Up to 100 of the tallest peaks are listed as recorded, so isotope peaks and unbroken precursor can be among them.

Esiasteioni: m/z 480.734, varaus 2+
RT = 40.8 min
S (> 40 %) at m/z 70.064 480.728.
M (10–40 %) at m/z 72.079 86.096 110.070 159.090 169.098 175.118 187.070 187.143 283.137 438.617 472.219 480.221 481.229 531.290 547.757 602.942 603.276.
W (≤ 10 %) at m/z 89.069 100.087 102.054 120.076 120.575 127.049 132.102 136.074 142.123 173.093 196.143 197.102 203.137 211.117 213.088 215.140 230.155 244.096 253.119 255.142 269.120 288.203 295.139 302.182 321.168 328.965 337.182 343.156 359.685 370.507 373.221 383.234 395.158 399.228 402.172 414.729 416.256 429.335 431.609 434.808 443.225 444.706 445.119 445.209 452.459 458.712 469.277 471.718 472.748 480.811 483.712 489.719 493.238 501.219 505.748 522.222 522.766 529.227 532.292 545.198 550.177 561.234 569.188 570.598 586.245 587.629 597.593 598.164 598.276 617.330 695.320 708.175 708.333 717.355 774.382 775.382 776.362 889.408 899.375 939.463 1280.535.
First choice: AN[Deamidated]GWDQLR - 0.99
Molecular formula: C41H61N13O14 | Calculated mass: 959.4461 Da | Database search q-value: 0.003 | Stretches of unproven order: none
Fragment matches:
  86.10 Imm-L/I
  159.09 Imm-W
  175.12 y1
  187.07 b2
  244.10 b3
  288.20 y2
  399.23 y3-NH3
  416.26 y3
  471.72 parent-H2O 2+
  472.22 parent-NH3 2+
  480.73 parent 2+
  481.23 parent 2+ isotope
  531.29 y4
  532.29 y4 isotope
  545.20 b5
  717.36 y5
  774.38 y6
  775.38 y6 isotope
  889.41 y7

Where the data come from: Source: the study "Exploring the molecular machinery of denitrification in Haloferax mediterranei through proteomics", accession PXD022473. Organism: Haloferax mediterranei ATCC 33500. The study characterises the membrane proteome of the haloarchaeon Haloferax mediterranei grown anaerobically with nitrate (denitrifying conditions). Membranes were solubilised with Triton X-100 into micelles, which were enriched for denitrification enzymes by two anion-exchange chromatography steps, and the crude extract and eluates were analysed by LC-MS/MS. Recorded for this sample: strain: R-4 (ATCC 33500); material: membrane fraction (detergent micelles); genotype: wild type; treatment: anaerobic with 50 mM nitrate (denitrifying); time: 6 days anaerobic incubation; medium: 20% salt water with 0.5% yeast extract; extract: Triton X-100 solubilised membrane proteins; method: reversed-phase peptide LC, positive ESI QTOF, Auto MS/MS. The peptides result from digestion with trypsin. Fragmentation type: CID.